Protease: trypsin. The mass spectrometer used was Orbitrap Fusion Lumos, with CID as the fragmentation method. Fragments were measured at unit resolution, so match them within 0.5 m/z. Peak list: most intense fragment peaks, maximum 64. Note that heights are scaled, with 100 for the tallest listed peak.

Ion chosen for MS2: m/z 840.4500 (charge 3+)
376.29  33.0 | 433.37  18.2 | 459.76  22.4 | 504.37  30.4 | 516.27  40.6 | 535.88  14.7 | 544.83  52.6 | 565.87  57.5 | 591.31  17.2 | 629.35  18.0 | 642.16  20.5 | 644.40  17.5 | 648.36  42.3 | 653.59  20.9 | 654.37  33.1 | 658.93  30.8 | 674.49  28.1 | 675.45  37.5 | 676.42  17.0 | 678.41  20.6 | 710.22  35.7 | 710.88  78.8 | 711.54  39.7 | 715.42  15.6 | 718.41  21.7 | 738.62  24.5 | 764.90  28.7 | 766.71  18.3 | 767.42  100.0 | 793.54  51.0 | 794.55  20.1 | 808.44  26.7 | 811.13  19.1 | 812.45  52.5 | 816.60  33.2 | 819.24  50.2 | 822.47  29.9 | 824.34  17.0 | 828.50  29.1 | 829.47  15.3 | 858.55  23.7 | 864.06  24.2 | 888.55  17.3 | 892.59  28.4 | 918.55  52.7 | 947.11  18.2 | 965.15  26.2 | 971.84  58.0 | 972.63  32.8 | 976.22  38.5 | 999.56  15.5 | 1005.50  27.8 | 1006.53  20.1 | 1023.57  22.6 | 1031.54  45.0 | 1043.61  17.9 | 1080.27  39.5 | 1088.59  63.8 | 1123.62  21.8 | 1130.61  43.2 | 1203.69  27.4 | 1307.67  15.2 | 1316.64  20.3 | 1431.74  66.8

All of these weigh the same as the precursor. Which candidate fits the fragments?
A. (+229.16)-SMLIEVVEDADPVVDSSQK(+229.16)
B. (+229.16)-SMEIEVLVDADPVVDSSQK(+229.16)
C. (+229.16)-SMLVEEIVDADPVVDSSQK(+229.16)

Choice B, (+229.16)-SMEIEVLVDADPVVDSSQK(+229.16).

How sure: 0.99
Fragment annotation: 1431.74: b11, 1088.59: y8, 971.84: y16(2+), 918.55: b6, 544.83: y8(2+), 793.54: y5, 1031.54: b7, 1130.61: b8, 376.29: y1, 658.93: b10(2+), 504.37: y2, 764.90: b12(2+), 892.59: y6, 1203.69: y9, 965.15: b16(2+), 864.06: b14(2+), 459.76: b6(2+), 678.41: y4, 1316.64: b10, 794.55: y5 13C, 591.31: y3, 999.56: b17-18(2+)